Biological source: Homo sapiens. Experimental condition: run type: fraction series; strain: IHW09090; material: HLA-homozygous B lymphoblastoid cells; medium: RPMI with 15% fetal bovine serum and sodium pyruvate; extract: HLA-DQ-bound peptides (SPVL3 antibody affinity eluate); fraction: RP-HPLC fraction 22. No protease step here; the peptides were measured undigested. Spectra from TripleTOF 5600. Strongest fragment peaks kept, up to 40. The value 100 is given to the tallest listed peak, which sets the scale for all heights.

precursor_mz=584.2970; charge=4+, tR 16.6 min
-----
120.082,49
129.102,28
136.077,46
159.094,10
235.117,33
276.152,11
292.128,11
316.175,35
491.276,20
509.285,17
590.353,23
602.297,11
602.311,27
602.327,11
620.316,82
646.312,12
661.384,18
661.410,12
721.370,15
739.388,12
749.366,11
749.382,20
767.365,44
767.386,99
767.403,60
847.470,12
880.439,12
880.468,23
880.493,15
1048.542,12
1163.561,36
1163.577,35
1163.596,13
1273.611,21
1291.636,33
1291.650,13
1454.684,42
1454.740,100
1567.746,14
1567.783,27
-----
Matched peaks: {"y_2": 276.152, "y_5": 590.353, "y_6": 661.384, "y_7": 847.470, "y_9": 1048.542, "y_10": 1163.577, "y_11": 1291.636, "y_11(2+)": 646.312, "y_12": 1454.684, "y_13": 1567.783, "b_2": 235.117, "b_6": 620.316, "b_7": 767.386, "b_8": 880.468, "y_1-H2O": 129.102, "y_11-H2O": 1273.611, "b_3-H2O": 316.175, "b_6-H2O": 602.311, "b_7-H2O": 749.366, "a_7": 739.388, "int YQ": 292.128, "imm(F)": 120.082, "imm(Y)": 136.077, "imm(W)": 159.094}
Call: HPVTGQFLYQDSNWASKVEK [0.99]
Modifications: none | Molecular formula: C106H156N28O32 | Explained intensity: 63% | Bonds covered: 11 of 19 | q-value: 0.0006 | Protein match: Transferrin receptor protein 1 (TFRC, P02786) | Residues: 515-534 | Protein's organism: Homo sapiens | Neutral mass: 2333.159 Da